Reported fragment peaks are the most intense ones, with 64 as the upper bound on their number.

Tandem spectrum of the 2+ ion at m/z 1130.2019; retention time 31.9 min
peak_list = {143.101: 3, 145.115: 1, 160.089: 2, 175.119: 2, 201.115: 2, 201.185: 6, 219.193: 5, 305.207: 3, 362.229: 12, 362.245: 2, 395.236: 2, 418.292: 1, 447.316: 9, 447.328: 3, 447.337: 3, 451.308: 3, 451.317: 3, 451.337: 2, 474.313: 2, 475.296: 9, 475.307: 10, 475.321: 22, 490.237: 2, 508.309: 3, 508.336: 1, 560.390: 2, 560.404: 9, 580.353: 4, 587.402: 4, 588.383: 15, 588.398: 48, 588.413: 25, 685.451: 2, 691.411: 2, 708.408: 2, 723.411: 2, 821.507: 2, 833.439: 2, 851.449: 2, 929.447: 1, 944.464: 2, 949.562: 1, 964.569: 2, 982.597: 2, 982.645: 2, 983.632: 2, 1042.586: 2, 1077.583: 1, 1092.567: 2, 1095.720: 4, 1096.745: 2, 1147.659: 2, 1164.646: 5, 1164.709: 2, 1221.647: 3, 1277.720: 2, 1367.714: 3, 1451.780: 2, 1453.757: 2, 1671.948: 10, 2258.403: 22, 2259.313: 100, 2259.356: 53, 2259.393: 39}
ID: [iTRAQ8plex]-GLLPPTVISQQLQEK[iTRAQ8plex] (99%)
PTMs: an iTRAQ 8-plex tag on the N-terminus and an iTRAQ 8-plex tag on K15; Monoisotopic mass: 2258.3459 Da; Backbone bonds with an ion: 11 of 14; Source protein: Malic enzyme (Ahy_B05g074743, A0A444YZP5); Protein's organism: Arachis hypogaea; Order not fixed by the main ion series: P5-V7, S9-Q10
Peak labels:
- 362.229: b1+
- 447.328: a2+
- 451.317: y1+
- 475.321: b2+
- 508.309: PPTVI internal
- 560.404: a3+
- 580.353: y2+
- 588.398: b3+
- 685.451: b4+
- 708.408: y3+
- 821.507: y4+
- 949.562: y5+
- 1095.720: b8+
- 1164.646: y7+
- 1164.709: b9-H2O+
- 1277.720: y8+
- 1671.948: y12+

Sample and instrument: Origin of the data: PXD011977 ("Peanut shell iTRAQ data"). Species sampled: Arachis hypogaea. Conditions of this sample: run type: fraction series; material: shell; extract: high-pH reversed-phase peptide fraction; itraq channels: mixed treatment conditions. Digestion: trypsin. Analysis was carried out on TripleTOF 5600.